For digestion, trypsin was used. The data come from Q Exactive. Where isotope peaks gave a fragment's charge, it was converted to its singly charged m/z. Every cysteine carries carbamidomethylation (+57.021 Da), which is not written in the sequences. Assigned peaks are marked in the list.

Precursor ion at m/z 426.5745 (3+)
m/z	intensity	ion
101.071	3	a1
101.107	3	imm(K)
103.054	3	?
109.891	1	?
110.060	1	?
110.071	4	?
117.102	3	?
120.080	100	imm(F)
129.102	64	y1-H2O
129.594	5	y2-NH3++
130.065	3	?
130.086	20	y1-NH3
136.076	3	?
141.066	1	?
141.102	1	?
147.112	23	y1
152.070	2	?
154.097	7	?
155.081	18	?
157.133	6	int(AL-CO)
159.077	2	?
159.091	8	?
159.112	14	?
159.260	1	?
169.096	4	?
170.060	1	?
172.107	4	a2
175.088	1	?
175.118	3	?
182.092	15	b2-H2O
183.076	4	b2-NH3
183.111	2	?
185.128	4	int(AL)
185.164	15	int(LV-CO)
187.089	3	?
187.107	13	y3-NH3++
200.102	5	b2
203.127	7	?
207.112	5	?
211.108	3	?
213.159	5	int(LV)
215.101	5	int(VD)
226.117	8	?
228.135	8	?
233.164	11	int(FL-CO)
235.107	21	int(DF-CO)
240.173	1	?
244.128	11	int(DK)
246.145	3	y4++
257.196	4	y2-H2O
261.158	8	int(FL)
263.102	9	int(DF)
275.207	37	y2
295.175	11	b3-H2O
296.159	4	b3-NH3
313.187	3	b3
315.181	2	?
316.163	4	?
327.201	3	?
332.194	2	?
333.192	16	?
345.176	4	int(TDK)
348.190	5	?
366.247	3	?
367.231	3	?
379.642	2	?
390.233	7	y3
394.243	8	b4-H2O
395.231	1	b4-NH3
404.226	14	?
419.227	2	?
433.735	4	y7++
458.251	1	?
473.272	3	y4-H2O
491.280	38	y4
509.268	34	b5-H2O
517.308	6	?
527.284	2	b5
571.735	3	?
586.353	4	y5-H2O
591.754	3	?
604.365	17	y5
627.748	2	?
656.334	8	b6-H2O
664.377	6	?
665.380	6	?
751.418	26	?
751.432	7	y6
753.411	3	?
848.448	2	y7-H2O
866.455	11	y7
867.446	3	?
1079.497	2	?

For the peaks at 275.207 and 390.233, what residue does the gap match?
The gap is 115.026, which matches aspartate (D), residue mass 115.027.

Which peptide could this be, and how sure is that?
QALVDFLTDKK [99%]

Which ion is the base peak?
That peak, m/z 120.080, is imm(F): the immonium ion of phenylalanine.

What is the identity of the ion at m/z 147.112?
The identity of the m/z 147.112 peak is y1: the last residue (K), charge 1+.